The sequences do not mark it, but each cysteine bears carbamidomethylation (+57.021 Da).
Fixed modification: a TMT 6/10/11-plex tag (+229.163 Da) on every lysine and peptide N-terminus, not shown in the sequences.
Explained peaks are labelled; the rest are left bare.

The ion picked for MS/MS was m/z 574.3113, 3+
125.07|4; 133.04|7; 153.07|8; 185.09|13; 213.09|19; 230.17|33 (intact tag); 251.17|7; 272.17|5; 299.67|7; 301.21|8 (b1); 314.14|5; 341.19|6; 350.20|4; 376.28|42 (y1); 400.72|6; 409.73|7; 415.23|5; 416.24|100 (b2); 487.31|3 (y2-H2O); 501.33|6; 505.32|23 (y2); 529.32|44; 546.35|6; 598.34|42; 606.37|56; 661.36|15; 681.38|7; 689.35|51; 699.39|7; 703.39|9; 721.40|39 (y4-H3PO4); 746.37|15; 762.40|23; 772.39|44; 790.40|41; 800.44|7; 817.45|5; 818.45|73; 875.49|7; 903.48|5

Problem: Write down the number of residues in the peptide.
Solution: 8 residues long.

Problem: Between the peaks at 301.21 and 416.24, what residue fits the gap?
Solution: A gap of 115.03 fits aspartate (D), residue mass 115.03.

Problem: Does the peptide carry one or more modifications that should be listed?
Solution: Yes: phosphorylation on S5.

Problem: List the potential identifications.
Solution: ADKES(ph)FEK
Match confidence: near certain